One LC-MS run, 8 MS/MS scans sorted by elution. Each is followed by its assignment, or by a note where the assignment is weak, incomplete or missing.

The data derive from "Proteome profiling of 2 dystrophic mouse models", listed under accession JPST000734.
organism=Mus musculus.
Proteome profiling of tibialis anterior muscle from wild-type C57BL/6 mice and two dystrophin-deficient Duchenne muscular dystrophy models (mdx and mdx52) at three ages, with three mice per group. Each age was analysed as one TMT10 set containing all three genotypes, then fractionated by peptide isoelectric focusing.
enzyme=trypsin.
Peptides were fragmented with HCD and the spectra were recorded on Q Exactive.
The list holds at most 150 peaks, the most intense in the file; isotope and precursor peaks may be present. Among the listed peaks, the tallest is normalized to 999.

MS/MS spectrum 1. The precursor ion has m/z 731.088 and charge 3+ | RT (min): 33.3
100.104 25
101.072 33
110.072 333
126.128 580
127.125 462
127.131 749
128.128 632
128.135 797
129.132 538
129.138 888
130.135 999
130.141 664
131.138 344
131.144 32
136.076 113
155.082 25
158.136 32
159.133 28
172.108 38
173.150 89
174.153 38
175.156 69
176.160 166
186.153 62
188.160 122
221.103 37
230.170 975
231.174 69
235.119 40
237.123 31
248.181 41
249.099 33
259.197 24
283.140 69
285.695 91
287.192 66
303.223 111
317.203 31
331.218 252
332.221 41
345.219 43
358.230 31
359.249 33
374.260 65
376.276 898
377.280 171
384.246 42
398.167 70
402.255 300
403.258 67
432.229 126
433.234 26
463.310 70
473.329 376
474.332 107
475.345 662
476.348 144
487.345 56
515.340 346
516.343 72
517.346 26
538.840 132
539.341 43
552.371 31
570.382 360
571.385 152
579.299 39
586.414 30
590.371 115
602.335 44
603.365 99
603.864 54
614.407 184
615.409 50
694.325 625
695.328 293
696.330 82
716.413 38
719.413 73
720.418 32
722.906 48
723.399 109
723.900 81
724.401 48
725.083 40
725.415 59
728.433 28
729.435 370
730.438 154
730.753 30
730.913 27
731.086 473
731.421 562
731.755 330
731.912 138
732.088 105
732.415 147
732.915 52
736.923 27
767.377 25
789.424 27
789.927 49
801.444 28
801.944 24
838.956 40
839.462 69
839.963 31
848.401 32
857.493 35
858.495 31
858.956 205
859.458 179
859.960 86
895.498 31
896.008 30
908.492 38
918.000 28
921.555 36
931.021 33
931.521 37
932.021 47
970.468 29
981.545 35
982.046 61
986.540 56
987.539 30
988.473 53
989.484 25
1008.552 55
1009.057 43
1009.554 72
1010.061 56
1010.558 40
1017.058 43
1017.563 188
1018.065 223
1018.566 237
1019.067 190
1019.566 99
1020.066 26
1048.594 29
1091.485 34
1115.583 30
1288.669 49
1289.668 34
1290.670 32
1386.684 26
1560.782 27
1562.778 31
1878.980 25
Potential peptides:
- (tmt)-TALVDQEEK(tmt)EDVK(tmt) (99%)
Measured neutral mass: 2190.242 Da
Peak identities: 376.28 (y1), 475.35 (y2), 590.37 (y3), 719.41 (y4), 538.84 (y5++), 603.37 (y6++), 789.42 (y9++), 838.96 (y10++), 895.50 (y11++), 931.02 (y12++), 331.22 (b1), 402.26 (b2), 515.34 (b3), 614.41 (b4), 729.44 (b5), 857.49 (b6), 986.54 (b7), 1115.58 (b8), 736.92 (b9++), 801.44 (b10++), 858.96 (b11++), 908.49 (b12++), 359.25 (y1-NH3), 722.91 (y8-H2O++), 723.40 (y8-NH3++), 384.25 (b2-H2O), 303.22 (a1), 374.26 (a2), 487.35 (a3), 586.41 (a4), 725.08 (p-H2O+++), 725.42 (p-NH3+++), 731.09 (p+++), 602.34 (int. K(tmt)ED), 101.07 (imm. Q), 230.17 (tag ion), 126.13 (tag reporter), 127.13 (tag reporter), 127.13 (tag reporter), 128.13 (tag reporter), 128.14 (tag reporter), 129.13 (tag reporter), 129.14 (tag reporter), 130.14 (tag reporter), 130.14 (tag reporter), 131.14 (tag reporter), 131.14 (tag reporter), 231.17 (tag ion isotope), 332.22 (b1 isotope), 377.28 (y1 isotope), 403.26 (b2 isotope), 476.35 (y2 isotope), 516.34 (b3 isotope), 517.35 (b3 2nd isotope), 539.34 (y5++ isotope), 603.86 (y6++ isotope), 615.41 (b4 isotope), 720.42 (y4 isotope), 723.90 (y8-NH3++ isotope), 724.40 (y8-NH3++ 2nd isotope), 730.44 (b5 isotope), 731.42 (p+++ isotope), 731.76 (p+++ 2nd isotope), 732.09 (p+++ 3rd isotope), 789.93 (y9++ isotope), 801.94 (b10++ isotope), 839.46 (y10++ isotope), 839.96 (y10++ 2nd isotope), 858.50 (b6 isotope), 859.46 (b11++ isotope), 859.96 (b11++ 2nd isotope), 931.52 (y12++ isotope), 932.02 (y12++ 2nd isotope), 987.54 (b7 isotope)

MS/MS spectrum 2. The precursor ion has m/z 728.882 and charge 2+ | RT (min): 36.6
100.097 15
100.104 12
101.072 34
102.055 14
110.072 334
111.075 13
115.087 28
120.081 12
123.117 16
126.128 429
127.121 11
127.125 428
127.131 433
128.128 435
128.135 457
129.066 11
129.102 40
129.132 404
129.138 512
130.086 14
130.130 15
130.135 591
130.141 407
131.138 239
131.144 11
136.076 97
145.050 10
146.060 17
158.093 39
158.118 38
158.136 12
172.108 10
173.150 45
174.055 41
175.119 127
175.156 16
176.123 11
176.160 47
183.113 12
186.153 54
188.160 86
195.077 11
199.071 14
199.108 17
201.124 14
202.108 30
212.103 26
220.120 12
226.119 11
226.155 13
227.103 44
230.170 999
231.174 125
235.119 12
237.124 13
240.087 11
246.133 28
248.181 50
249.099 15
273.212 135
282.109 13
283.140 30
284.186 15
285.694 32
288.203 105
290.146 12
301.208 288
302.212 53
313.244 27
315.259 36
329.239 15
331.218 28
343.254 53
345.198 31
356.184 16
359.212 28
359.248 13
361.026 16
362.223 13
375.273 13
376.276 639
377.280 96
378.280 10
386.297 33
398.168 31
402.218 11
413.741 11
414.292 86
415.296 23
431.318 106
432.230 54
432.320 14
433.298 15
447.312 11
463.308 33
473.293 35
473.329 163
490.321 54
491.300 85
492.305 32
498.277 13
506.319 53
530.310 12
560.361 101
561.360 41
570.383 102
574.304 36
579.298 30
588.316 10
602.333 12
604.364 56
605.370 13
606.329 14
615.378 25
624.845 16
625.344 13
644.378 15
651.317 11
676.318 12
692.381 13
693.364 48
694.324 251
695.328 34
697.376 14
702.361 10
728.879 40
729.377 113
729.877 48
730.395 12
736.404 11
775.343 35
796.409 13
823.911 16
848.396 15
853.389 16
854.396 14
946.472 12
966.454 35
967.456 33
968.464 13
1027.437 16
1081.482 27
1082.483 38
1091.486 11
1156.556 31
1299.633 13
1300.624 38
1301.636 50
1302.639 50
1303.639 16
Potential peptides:
- (tmt)-ALW(kyn)C(cam)SDDK(tmt) (90%)
Measured neutral mass: 1455.749 Da
Peak identities: 376.28 (y1), 491.30 (y2), 606.33 (y3), 693.36 (y4), 853.39 (y5), 1156.56 (y7), 301.21 (b1), 414.29 (b2), 604.36 (b3), 966.45 (b6), 1081.48 (b7), 359.25 (y1-NH3), 473.29 (y2-H2O), 588.32 (y3-H2O), 273.21 (a1), 386.30 (a2), 728.88 (p++), 230.17 (tag ion), 126.13 (tag reporter), 127.12 (tag reporter), 127.13 (tag reporter), 127.13 (tag reporter), 128.13 (tag reporter), 128.14 (tag reporter), 129.13 (tag reporter), 129.14 (tag reporter), 130.13 (tag reporter), 130.14 (tag reporter), 130.14 (tag reporter), 131.14 (tag reporter), 131.14 (tag reporter), 231.17 (tag ion isotope), 302.21 (b1 isotope), 377.28 (y1 isotope), 378.28 (y1 2nd isotope), 415.30 (b2 isotope), 492.31 (y2 isotope), 605.37 (b3 isotope), 854.40 (y5 isotope), 967.46 (b6 isotope), 968.46 (b6 2nd isotope)

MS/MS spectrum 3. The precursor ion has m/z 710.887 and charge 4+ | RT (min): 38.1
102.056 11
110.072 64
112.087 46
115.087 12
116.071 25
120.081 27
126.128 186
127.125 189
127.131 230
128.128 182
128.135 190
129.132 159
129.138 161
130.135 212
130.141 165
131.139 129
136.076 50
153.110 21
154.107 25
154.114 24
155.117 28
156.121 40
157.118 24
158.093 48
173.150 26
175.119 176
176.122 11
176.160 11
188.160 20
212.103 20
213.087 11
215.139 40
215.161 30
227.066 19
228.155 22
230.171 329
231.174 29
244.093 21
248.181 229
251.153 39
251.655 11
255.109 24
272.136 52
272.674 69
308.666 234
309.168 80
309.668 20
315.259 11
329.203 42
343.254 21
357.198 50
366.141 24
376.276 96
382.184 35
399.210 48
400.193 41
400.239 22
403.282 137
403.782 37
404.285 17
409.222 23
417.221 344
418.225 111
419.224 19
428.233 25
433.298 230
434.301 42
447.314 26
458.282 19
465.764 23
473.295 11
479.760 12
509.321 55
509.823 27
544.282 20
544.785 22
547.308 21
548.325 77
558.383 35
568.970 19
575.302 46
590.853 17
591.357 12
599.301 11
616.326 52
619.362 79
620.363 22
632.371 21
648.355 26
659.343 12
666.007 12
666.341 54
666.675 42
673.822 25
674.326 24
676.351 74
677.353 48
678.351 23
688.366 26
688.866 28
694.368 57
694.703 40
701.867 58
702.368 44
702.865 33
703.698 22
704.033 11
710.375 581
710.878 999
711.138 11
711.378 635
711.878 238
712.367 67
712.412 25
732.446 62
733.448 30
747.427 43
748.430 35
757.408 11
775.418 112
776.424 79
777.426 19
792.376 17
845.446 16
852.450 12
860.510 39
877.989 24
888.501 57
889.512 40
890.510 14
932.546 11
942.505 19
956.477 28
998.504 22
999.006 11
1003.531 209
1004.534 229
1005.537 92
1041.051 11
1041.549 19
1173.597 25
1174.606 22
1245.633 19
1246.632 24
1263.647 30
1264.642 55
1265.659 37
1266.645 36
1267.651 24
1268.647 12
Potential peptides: none found
Measured neutral mass: 2839.519 Da

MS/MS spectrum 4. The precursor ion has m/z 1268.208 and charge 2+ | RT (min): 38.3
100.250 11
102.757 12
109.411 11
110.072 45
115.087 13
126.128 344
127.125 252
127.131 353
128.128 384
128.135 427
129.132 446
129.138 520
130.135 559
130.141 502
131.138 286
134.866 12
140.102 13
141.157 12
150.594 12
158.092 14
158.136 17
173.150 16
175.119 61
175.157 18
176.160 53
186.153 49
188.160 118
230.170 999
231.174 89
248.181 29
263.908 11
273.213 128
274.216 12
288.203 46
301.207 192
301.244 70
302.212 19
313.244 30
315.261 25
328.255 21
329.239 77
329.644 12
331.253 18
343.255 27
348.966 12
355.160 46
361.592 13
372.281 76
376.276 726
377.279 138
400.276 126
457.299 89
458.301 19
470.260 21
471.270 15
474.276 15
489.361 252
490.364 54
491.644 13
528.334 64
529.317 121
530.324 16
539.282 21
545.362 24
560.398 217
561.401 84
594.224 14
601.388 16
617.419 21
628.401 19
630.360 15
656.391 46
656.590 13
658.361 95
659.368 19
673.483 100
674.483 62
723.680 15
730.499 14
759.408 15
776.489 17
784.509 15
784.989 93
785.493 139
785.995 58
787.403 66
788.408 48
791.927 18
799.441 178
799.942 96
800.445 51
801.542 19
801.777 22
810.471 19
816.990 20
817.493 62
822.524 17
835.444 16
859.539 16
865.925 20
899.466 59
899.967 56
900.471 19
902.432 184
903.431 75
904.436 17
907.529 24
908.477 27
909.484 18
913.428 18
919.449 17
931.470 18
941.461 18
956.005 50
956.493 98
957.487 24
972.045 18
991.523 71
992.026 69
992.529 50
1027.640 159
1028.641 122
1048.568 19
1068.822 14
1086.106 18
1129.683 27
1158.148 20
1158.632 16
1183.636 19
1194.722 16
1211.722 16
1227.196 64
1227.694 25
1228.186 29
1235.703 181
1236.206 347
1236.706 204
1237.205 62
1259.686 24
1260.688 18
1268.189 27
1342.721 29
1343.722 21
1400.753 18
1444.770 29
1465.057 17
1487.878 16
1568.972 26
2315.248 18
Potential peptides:
- (tmt)-AVEEEDK(tmt)M(ox)TPEQLAIK(tmt) selected as M+1 (99%)
Measured neutral mass: 2534.401 Da (M+1 peak)
Peak identities: 376.28 (y1), 489.36 (y2), 560.40 (y3), 673.48 (y4), 801.54 (y5), 1027.64 (y7), 816.99 (y10++), 301.21 (b1), 400.28 (b2), 529.32 (b3), 658.36 (b4), 787.40 (b5), 902.43 (b6), 1259.69 (b7), 931.47 (b12++), 784.51 (y5-NH3), 1211.72 (y9-CH4SO), 1568.97 (y10-CH4SO), 784.99 (y10-CH4SO++), 1342.72 (b8-CH4SO), 273.21 (a1), 372.28 (a2), 759.41 (a5), 1235.70 (p-CH4SO++), 355.16 (int. PEQ), 539.28 (int. PEQLA), 230.17 (tag ion), 126.13 (tag reporter), 127.13 (tag reporter), 127.13 (tag reporter), 128.13 (tag reporter), 128.14 (tag reporter), 129.13 (tag reporter), 129.14 (tag reporter), 130.14 (tag reporter), 130.14 (tag reporter), 131.14 (tag reporter), 231.17 (tag ion isotope), 274.22 (a1 isotope), 302.21 (b1 isotope), 377.28 (y1 isotope), 490.36 (y2 isotope), 530.32 (b3 isotope), 561.40 (y3 isotope), 659.37 (b4 isotope), 674.48 (y4 isotope), 785.49 (y10-CH4SO++ isotope), 786.00 (y10-CH4SO++ 2nd isotope), 788.41 (b5 isotope), 817.49 (y10++ isotope), 903.43 (b6 isotope), 904.44 (b6 2nd isotope), 1028.64 (y7 isotope), 1236.21 (p-CH4SO++ isotope), 1236.71 (p-CH4SO++ 2nd isotope), 1237.21 (p-CH4SO++ 3rd isotope), 1260.69 (b7 isotope), 1343.72 (b8-CH4SO isotope)

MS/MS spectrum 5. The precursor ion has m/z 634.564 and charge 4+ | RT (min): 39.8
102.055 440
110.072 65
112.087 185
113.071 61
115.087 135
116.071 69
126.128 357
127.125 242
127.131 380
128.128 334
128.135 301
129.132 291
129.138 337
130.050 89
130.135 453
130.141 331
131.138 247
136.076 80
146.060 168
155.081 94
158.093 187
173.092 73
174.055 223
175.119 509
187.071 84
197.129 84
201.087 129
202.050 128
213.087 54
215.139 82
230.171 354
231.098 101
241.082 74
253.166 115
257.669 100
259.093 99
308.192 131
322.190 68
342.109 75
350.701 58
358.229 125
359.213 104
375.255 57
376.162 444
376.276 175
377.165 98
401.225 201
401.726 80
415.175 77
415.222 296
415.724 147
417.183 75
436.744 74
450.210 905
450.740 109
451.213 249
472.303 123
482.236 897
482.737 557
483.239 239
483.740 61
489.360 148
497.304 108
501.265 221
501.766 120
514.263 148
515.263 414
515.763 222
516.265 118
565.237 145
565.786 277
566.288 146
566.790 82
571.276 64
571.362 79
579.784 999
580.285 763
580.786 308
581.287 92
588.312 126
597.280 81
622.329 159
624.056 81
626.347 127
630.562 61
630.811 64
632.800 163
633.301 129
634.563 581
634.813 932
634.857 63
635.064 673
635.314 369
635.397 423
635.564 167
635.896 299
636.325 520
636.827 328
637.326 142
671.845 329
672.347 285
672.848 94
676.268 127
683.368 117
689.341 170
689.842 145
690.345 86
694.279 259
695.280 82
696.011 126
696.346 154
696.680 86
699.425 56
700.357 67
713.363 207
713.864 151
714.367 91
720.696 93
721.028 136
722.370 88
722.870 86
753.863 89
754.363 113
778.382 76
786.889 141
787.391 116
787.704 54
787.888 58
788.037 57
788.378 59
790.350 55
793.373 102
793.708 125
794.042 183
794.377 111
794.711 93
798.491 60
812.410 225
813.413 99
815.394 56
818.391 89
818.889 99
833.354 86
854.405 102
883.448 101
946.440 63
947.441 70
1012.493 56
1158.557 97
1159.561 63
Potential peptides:
- (tmt)-QREGEAEELATELREDGW(diox)R (90%)
Measured neutral mass: 2534.227 Da
Peak identities: 175.12 (y1), 450.21 (y3), 565.24 (y4), 694.28 (y5), 482.24 (y7++), 597.28 (y9++), 632.80 (y10++), 689.34 (y11++), 753.86 (y12++), 818.39 (y13++), 358.23 (b1), 257.67 (b2++), 322.19 (b3++), 350.70 (b4++), 415.22 (b5++), 450.74 (b6++), 515.26 (b7++), 1158.56 (b8), 579.78 (b8++), 636.33 (b9++), 671.85 (b10++), 722.37 (b11++), 786.89 (b12++), 696.01 (b16+++), 787.70 (b18+++), 158.09 (y1-NH3), 376.16 (y2-NH3), 676.27 (y5-H2O), 833.35 (y6-NH3), 417.18 (y6-NH3++), 946.44 (y7-NH3), 497.30 (b2-NH3), 626.35 (b3-NH3), 683.37 (b4-NH3), 812.41 (b5-NH3), 883.45 (b6-NH3), 1012.49 (b7-NH3), 571.28 (b8-NH3++), 713.36 (b11-H2O++), 778.38 (b12-NH3++), 634.56 (p++++), 155.08 (int. AT-H2O), 173.09 (int. AT), 187.07 (int. EG), 201.09 (int. EA), 213.09 (int. TE-H2O), 231.10 (int. TE), 241.08 (int. EE-H2O), 259.09 (int. EE), 514.26 (int. LRED), 102.06 (imm. E), 112.09 (imm. R-NH3), 230.17 (tag ion), 126.13 (tag reporter), 127.13 (tag reporter), 127.13 (tag reporter), 128.13 (tag reporter), 128.14 (tag reporter), 129.13 (tag reporter), 129.14 (tag reporter), 130.14 (tag reporter), 130.14 (tag reporter), 131.14 (tag reporter), 377.17 (y2-NH3 isotope), 415.72 (b5++ isotope), 451.21 (y3 isotope), 482.74 (y7++ isotope), 483.24 (y7++ 2nd isotope), 483.74 (y7++ 3rd isotope), 515.76 (b7++ isotope), 516.27 (b7++ 2nd isotope), 580.29 (b8++ isotope), 580.79 (b8++ 2nd isotope), 581.29 (b8++ 3rd isotope), 633.30 (y10++ isotope), 634.81 (p++++ isotope), 635.06 (p++++ 2nd isotope), 635.31 (p++++ 3rd isotope), 636.83 (b9++ isotope), 637.33 (b9++ 2nd isotope), 672.35 (b10++ isotope), 672.85 (b10++ 2nd isotope), 689.84 (y11++ isotope), 690.35 (y11++ 2nd isotope), 695.28 (y5 isotope), 696.35 (b16+++ isotope), 696.68 (b16+++ 2nd isotope), 713.86 (b11-H2O++ isotope), 714.37 (b11-H2O++ 2nd isotope), 722.87 (b11++ isotope), 754.36 (y12++ isotope), 787.39 (b12++ isotope), 787.89 (b12++ 2nd isotope), 788.04 (b18+++ isotope), 788.38 (b18+++ 2nd isotope), 813.41 (b5-NH3 isotope), 818.89 (y13++ isotope), 947.44 (y7-NH3 isotope), 1159.56 (b8 isotope)

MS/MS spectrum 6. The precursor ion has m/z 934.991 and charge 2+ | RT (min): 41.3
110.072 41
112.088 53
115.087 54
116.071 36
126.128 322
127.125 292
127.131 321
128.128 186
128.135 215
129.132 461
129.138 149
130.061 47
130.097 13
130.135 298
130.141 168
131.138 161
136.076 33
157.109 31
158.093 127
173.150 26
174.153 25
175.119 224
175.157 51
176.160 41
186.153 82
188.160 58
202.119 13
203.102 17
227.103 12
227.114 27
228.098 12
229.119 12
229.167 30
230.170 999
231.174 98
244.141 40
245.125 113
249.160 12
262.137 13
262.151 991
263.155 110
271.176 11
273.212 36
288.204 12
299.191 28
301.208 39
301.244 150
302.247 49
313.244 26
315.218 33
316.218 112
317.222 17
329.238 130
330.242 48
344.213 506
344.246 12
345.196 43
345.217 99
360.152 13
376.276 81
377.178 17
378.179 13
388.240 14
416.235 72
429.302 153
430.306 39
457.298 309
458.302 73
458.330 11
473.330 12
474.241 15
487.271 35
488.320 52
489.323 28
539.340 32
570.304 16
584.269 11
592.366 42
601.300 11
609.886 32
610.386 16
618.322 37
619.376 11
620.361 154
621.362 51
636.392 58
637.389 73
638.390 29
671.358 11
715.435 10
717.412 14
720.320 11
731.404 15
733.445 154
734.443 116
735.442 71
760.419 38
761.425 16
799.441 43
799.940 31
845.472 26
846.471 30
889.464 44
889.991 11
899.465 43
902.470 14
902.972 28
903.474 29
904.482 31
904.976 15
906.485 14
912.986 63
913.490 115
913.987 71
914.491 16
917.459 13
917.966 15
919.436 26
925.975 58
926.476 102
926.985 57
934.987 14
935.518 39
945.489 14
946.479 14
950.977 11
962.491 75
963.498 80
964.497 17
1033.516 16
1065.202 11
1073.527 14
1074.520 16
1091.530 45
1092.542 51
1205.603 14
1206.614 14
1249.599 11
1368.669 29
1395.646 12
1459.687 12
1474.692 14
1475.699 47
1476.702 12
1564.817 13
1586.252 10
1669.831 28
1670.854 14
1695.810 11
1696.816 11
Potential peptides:
- (tmt)-N(deam)LYREGSSIGAIDSR selected as M+1 (90%)
Measured neutral mass: 1867.967 Da (M+1 peak)
Peak identities: 175.12 (y1), 262.15 (y2), 377.18 (y3), 618.32 (y6), 731.40 (y7), 962.49 (y10), 1091.53 (y11), 345.20 (b1), 906.49 (b5), 157.11 (y1-H2O), 158.09 (y1-NH3), 244.14 (y2-H2O), 245.13 (y2-NH3), 360.15 (y3-NH3), 601.30 (y6-NH3), 1073.53 (y11-H2O), 760.42 (b4-NH3), 889.46 (b5-NH3), 945.49 (b6-H2O), 946.48 (b6-NH3), 1033.52 (b7-NH3), 925.98 (p-NH3++), 112.09 (imm. R-NH3), 136.08 (imm. Y), 230.17 (tag ion), 126.13 (tag reporter), 127.13 (tag reporter), 127.13 (tag reporter), 128.13 (tag reporter), 128.14 (tag reporter), 129.13 (tag reporter), 129.14 (tag reporter), 130.14 (tag reporter), 130.14 (tag reporter), 131.14 (tag reporter), 231.17 (tag ion isotope), 263.16 (y2 isotope), 761.43 (b4-NH3 isotope), 926.48 (p-NH3++ isotope), 926.99 (p-NH3++ 2nd isotope), 963.50 (y10 isotope), 964.50 (y10 2nd isotope), 1092.54 (y11 isotope)

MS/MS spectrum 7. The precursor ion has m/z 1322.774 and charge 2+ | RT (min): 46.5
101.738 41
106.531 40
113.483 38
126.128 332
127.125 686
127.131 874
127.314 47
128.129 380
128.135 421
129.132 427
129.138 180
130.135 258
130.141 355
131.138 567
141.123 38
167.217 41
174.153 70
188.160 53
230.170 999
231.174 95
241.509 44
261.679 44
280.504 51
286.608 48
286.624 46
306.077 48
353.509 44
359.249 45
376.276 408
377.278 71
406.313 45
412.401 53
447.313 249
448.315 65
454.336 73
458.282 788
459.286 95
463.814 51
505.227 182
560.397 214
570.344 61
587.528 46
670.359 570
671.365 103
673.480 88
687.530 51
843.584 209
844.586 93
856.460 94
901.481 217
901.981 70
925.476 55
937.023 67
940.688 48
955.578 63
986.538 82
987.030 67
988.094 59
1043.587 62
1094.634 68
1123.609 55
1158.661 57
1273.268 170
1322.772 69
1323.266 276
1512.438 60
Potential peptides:
- (tmt)-K(succ)PDSVSVETGK(tmt)DAVILAK(tmt) (40%)
Measured neutral mass: 2643.533 Da
Peak identities: 376.28 (y1), 447.31 (y2), 560.40 (y3), 673.48 (y4), 843.58 (y6), 988.09 (y15++), 458.28 (b1), 670.36 (b3), 856.46 (b5), 901.48 (b12++), 986.54 (b14++), 359.25 (y1-NH3), 925.48 (b6-H2O), 1322.77 (p++), 230.17 (tag ion), 126.13 (tag reporter), 127.13 (tag reporter), 127.13 (tag reporter), 128.13 (tag reporter), 128.14 (tag reporter), 129.13 (tag reporter), 129.14 (tag reporter), 130.14 (tag reporter), 130.14 (tag reporter), 131.14 (tag reporter), 231.17 (tag ion isotope), 377.28 (y1 isotope), 448.32 (y2 isotope), 459.29 (b1 isotope), 671.37 (b3 isotope), 844.59 (y6 isotope), 901.98 (b12++ isotope)

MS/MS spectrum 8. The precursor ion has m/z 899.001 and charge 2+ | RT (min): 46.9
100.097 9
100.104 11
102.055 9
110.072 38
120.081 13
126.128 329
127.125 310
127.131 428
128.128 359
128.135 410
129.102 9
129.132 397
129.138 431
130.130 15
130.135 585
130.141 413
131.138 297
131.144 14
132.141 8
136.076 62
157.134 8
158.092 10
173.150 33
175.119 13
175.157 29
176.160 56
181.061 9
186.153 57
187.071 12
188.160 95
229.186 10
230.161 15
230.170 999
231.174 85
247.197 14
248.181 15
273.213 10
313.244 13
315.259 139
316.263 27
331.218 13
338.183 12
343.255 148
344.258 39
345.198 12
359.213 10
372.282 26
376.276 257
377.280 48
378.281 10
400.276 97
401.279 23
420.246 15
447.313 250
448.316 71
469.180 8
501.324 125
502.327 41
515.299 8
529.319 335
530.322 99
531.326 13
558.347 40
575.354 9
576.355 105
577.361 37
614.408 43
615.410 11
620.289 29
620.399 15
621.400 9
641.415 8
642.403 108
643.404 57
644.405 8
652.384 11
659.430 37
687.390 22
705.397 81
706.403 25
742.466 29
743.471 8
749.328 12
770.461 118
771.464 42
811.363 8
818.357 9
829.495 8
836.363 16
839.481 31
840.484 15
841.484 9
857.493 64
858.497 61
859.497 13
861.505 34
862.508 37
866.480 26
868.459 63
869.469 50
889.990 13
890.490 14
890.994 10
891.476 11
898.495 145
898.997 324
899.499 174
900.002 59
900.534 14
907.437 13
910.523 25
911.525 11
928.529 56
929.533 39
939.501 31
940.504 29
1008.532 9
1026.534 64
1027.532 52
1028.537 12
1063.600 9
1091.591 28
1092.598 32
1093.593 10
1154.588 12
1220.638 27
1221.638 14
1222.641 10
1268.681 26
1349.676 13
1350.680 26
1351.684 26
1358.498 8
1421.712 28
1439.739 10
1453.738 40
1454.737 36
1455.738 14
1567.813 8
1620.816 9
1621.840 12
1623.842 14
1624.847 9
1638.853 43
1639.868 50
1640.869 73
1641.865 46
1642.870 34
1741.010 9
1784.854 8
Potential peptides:
- (tmt)-LGELQSAYEEAK(tmt) selected as M+1 (99%)
Measured neutral mass: 1795.987 Da (M+1 peak)
Peak identities: 376.28 (y1), 447.31 (y2), 576.36 (y3), 705.40 (y4), 868.46 (y5), 939.50 (y6), 1026.53 (y7), 1154.59 (y8), 1453.74 (y11), 343.26 (b1), 400.28 (b2), 529.32 (b3), 642.40 (b4), 770.46 (b5), 857.49 (b6), 928.53 (b7), 1091.59 (b8), 1220.64 (b9), 1349.68 (b10), 558.35 (y3-H2O), 687.39 (y4-H2O), 839.48 (b6-H2O), 910.52 (b7-H2O), 315.26 (a1), 372.28 (a2), 501.32 (a3), 614.41 (a4), 742.47 (a5), 829.50 (a6), 900.53 (a7), 1063.60 (a8), 889.99 (p-NH3++), 898.50 (p++), 187.07 (int. GE), 102.06 (imm. E), 136.08 (imm. Y), 230.17 (tag ion), 126.13 (tag reporter), 127.13 (tag reporter), 127.13 (tag reporter), 128.13 (tag reporter), 128.14 (tag reporter), 129.13 (tag reporter), 129.14 (tag reporter), 130.13 (tag reporter), 130.14 (tag reporter), 130.14 (tag reporter), 131.14 (tag reporter), 131.14 (tag reporter), 132.14 (tag reporter isotope), 231.17 (tag ion isotope), 316.26 (a1 isotope), 344.26 (b1 isotope), 377.28 (y1 isotope), 378.28 (y1 2nd isotope), 401.28 (b2 isotope), 448.32 (y2 isotope), 502.33 (a3 isotope), 530.32 (b3 isotope), 531.33 (b3 2nd isotope), 577.36 (y3 isotope), 615.41 (a4 isotope), 643.40 (b4 isotope), 644.41 (b4 2nd isotope), 706.40 (y4 isotope), 743.47 (a5 isotope), 771.46 (b5 isotope), 840.48 (b6-H2O isotope), 841.48 (b6-H2O 2nd isotope), 858.50 (b6 isotope), 859.50 (b6 2nd isotope), 869.47 (y5 isotope), 890.49 (p-NH3++ isotope), 890.99 (p-NH3++ 2nd isotope), 899.00 (p++ isotope), 899.50 (p++ 2nd isotope), 900.00 (p++ 3rd isotope), 911.53 (b7-H2O isotope), 929.53 (b7 isotope), 940.50 (y6 isotope), 1027.53 (y7 isotope), 1028.54 (y7 2nd isotope), 1092.60 (b8 isotope), 1093.59 (b8 2nd isotope), 1221.64 (b9 isotope), 1222.64 (b9 2nd isotope), 1350.68 (b10 isotope), 1351.68 (b10 2nd isotope), 1454.74 (y11 isotope), 1455.74 (y11 2nd isotope)